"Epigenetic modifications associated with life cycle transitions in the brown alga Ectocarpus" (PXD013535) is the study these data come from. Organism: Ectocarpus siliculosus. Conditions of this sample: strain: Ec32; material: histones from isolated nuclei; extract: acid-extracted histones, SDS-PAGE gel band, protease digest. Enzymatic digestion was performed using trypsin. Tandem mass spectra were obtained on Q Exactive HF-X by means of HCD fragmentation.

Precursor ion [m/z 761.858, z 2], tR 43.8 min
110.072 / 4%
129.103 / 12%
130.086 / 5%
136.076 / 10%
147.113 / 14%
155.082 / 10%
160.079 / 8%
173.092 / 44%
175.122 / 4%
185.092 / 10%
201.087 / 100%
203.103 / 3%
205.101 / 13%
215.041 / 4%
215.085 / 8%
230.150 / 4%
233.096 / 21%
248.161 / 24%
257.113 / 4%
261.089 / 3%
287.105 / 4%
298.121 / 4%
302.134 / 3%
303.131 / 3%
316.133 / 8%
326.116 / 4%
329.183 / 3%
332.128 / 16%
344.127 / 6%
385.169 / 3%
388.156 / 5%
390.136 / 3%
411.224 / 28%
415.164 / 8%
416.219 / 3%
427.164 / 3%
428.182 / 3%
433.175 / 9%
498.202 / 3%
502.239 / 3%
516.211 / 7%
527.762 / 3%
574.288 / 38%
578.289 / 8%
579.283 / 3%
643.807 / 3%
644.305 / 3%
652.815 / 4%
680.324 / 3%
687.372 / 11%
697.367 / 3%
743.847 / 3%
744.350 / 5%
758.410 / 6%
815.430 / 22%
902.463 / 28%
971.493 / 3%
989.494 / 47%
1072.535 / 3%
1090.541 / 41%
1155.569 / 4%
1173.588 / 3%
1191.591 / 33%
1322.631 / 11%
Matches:
1) AEMTTSSGAIYYTK	0.99
Protein match: Photosystem II stability/assembly factor HCF136 (HCF, D7FML1); Species: Ectocarpus siliculosus
Fragment annotation: b2+ at 201.087 | y9+ at 989.494 | a2+ at 173.092 | y10+ at 1090.541 | y4+ at 574.288 | y11+ at 1191.591 | y3+ at 411.224 | y8+ at 902.463 | y2+ at 248.161 | y7+ at 815.430 | internal MT at 233.096 | b3+ at 332.128 | y1+ at 147.113 | internal MT-CO at 205.101 | y1-H2O+ at 129.103 | y12+ at 1322.631 | y5+ at 687.372 | internal TT-H2O at 185.092 | imm Y at 136.076 | b4+ at 433.175 | internal MT-H2O at 215.085 | b4-H2O+ at 415.164 | b5-H2O+ at 516.211 | y6+ at 758.410 | y1-NH3+ at 130.086 | y12-H2O++ at 652.815 | y2-H2O+ at 230.150 | y10-H2O+ at 1072.535 | internal TT at 203.103 | internal YYT at 428.182 | y9-H2O+ at 971.493 | internal SSGA at 303.131 | y11-H2O+ at 1173.588 | internal EM at 261.089 | internal SGAI at 329.183